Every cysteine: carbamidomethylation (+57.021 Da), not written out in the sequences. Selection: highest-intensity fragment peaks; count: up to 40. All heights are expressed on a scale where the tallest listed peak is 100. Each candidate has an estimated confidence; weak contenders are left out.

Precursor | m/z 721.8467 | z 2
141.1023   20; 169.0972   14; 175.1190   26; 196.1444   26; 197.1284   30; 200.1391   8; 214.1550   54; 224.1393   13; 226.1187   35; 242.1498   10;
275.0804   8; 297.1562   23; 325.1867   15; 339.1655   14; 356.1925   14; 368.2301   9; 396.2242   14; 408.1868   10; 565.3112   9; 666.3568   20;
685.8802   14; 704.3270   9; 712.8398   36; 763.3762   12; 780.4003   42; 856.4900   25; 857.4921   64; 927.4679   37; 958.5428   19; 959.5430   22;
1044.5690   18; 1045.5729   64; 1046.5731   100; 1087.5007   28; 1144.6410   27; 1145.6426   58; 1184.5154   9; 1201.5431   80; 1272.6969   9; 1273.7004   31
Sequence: QINCFNTNYLR
Est. probability: 99%
Other contenders: nothing close
PTMs: only the fixed ones
Monoisotopic mass: 1441.6772 Da
Mass error: +1.1 ppm
Share of listed intensity explained: 37%
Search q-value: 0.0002
Precursor neutral mass: 1441.679 Da
Residues the ladder does not order: Q1-I2, N8-L10
Peaks accounted for:
* 175.1190 = y1+
* 565.3112 = y4+
* 666.3568 = y5+
* 780.4003 = y6+
* 927.4679 = y7+
* 1087.5007 = y8+
* 1201.5431 = y9+
* 242.1498 = b2+
* 356.1925 = b3+
* 763.3762 = y6-NH3+
* 1184.5154 = y9-NH3+
* 224.1393 = b2-H2O+
* 339.1655 = b3-NH3+
* 214.1550 = a2+
* 712.8398 = parent-H2O++
Likely co-fragmented peptide: APQVSTPTLVEAAR [z=2] - b2+ 169.0972, b3+ 297.1562, b4+ 396.2242, y8+ 856.4900, y10+ 1044.5690

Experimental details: The sample derives from Mus musculus. The study asks how loss of the intracellular protein disulphide isomerase ERp5 (Pdia6) affects platelet ER stress and secretion, using mice with a platelet-specific ERp5 knockout (Pf4Cre+/ERp5fl/fl) and wild-type controls. Platelet lysates and thrombin-activated releasates were profiled by label-free proteomics. The sample: genotype: wild type; material: platelet releasate; treatment: thrombin 0.5 U/ml; time: 5 min; sex: male. Digestion was done with trypsin. Spectra were acquired by HCD fragmentation; the instrument was Q Exactive HF.